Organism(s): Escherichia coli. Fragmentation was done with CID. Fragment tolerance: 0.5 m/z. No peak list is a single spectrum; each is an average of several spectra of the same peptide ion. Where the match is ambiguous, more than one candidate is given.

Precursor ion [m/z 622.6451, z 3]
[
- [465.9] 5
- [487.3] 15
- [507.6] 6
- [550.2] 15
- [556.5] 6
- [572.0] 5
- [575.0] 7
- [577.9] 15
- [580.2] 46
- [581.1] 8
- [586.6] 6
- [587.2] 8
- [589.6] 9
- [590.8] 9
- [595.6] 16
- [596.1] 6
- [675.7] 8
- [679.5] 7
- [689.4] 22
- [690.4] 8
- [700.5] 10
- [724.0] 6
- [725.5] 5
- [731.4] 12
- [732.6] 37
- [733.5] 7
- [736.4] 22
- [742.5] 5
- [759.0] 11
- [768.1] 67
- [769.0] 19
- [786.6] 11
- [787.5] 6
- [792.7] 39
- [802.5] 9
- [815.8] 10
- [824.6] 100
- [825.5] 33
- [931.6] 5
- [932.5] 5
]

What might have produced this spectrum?
AM(ox)LANM(ox)RDELSDALKR
How sure: 0.99

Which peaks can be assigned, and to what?
y14++ 824.6
y13++ 768.1
b10-H2O++ 580.2
y12++ 732.6
y6 689.4
y14+++ 550.2
y4 487.3
y13-H2O++ 759.0
b10++ 589.6
y7 802.5
y8 931.6

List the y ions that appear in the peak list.
y4, y6, y7, y8, y12, y13 and y14.

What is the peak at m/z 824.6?
That peak, m/z 824.6, is y14++: the last 14 residues (LANMRDELSDALKR), charge 2+.